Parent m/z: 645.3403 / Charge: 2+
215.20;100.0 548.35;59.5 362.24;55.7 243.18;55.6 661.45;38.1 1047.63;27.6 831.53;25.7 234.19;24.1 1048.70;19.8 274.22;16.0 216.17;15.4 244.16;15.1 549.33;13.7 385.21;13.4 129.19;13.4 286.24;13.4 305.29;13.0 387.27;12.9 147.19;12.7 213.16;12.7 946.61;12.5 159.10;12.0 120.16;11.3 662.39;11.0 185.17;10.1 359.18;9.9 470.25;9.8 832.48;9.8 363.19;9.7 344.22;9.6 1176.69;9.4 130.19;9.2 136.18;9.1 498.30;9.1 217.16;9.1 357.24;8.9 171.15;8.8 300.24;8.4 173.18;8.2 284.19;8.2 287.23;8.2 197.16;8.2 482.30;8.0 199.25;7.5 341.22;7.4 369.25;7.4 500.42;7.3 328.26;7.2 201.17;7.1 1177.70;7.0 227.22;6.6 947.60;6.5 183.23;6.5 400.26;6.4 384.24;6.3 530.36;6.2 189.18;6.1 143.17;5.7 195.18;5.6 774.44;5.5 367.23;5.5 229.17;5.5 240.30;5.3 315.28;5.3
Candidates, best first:
1. IETDGLLWGASK (confident, 99%)
Elemental formula: C58H92N14O19
Monoisotopic mass: 1288.6663 Da
Intensity explained: 62%
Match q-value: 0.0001
Source protein: Probable elongation factor 1-delta isoform X1 (409015, A0A7M7IGZ1)
Protein positions: 366-377
Species: Apis mellifera
What each peak is: 129.19 = y1-H2O; 147.19 = y1; 159.10 = W immonium; 215.20 = a2; 234.19 = y2; 243.18 = b2; 305.29 = y3; 344.22 = b3; 362.24 = y4; 363.19 = y4 M+1; 498.30 = b5-H2O; 530.36 = y5-H2O; 548.35 = y5; 549.33 = y5 M+1; 661.45 = y6; 662.39 = y6 M+1; 774.44 = y7; 831.53 = y8; 832.48 = y8 M+1; 946.61 = y9; 947.60 = y9 M+1; 1047.63 = y10; 1048.70 = y10 M+1; 1176.69 = y11; 1177.70 = y11 M+1

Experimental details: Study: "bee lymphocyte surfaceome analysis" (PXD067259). organism=Apis mellifera. Conditions of this sample: material: hemocytes; extract: cell-surface tryptic shaving peptides. The proteins had been digested by trypsin. Acquisition: HCD on Orbitrap Exploris 240. Fragment m/z values are accurate only to about 0.5.